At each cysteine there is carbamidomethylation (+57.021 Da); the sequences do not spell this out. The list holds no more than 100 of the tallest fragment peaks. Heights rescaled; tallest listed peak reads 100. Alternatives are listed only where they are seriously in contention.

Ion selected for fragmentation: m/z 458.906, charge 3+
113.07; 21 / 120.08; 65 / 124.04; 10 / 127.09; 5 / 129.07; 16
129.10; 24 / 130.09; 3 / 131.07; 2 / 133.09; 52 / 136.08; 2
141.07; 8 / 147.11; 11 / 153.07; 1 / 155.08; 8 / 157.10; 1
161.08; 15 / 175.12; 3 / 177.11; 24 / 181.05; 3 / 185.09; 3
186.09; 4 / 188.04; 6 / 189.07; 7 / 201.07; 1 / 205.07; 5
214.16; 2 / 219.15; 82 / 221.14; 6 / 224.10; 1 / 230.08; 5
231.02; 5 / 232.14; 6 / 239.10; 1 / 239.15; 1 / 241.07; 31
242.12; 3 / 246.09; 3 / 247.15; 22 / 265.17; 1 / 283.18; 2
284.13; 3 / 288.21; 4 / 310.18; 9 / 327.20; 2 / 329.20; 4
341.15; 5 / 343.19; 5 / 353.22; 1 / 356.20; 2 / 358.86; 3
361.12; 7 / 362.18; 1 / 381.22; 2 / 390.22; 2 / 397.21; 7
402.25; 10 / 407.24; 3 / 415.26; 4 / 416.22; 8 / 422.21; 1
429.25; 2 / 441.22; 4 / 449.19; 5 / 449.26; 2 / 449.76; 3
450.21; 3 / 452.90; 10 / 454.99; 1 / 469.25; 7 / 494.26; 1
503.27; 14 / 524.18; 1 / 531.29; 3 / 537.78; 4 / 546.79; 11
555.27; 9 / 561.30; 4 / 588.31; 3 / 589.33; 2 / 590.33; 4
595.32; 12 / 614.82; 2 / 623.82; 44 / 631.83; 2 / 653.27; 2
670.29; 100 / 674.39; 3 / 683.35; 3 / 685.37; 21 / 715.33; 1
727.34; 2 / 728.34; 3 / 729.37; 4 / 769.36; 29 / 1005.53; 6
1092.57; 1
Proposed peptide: GAGPSPEEKDFLK 99%
Elemental formula: C61H95N15O21; Species: Homo sapiens; Neutral mass: 1373.696 Da
Ions assigned: 147.11 -> y1, 390.22 -> y6(2+), 1005.53 -> y8, 503.27 -> y8(2+), 1092.57 -> y9, 546.79 -> y9(2+), 595.32 -> y10(2+), 397.21 -> y10(3+), 623.82 -> y11(2+), 416.22 -> y11(3+), 129.07 -> b2, 186.09 -> b3, 129.10 -> y1-H2O, 130.09 -> y1-NH3, 381.22 -> y6-H2O(2+), 494.26 -> y8-H2O(2+), 537.78 -> y9-H2O(2+), 614.82 -> y11-H2O(2+), 452.90 -> prec-H2O(3+), 224.10 -> internal-GPS-H2O, 242.12 -> internal-GPS, 120.08 -> imm. F
Probable co-eluting peptide: FVDNMYK, charge 2, m/z 458.72; its peaks: 247.15 -> b2, 310.18 -> y2, 441.22 -> y3, 555.27 -> y4, 670.29 -> y5, 769.36 -> y6

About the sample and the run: Biological source: Homo sapiens. Acquired with HCD fragmentation.